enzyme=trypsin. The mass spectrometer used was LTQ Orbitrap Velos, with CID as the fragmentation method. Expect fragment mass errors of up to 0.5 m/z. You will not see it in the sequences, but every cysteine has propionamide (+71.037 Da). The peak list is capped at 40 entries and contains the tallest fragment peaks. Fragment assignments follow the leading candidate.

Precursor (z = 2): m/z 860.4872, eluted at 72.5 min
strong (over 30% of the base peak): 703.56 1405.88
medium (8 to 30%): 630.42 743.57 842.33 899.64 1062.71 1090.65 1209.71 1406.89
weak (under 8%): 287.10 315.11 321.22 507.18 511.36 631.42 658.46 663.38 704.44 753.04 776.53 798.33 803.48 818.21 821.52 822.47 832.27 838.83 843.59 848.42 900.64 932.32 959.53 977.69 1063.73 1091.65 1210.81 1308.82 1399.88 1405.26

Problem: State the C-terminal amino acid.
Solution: Lysine, K.

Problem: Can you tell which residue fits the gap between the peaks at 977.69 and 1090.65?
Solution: The interval measures 112.96 and matches leucine or isoleucine (L/I), residue mass 113.08.

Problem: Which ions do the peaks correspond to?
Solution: 321.22 (y3+ +SSK), 630.42 (y6+ +PLV), 743.57 (y7+ +L), 899.64 (y9+ +GV), 1062.71 (y10+ +Y), 1209.71 (y11+ +F), 1308.82 (y12+ +V), 1405.88 (y13+ +P), 703.56 (y13++), 753.04 (y14++ +V), 315.11 (b4+), 511.36 (b6+ +PV), 658.46 (b7+ +F), 821.52 (b8+ +Y), 977.69 (b10+ +GV), 1090.65 (b11+ +L), 1399.88 (b14+ +PLV), 803.48 (b8-H2O+), 959.53 (b10-H2O+), 631.42 (y6+ M+1), 822.47 (b8+ M+1), 900.64 (y9+ M+1), 1063.73 (y10+ M+1), 1091.65 (b11+ M+1), 1210.81 (y11+ M+1), 1406.89 (y13+ M+1)

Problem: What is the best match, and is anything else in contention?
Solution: SAGVPVFYGVLPLVSSK (confident, 99%)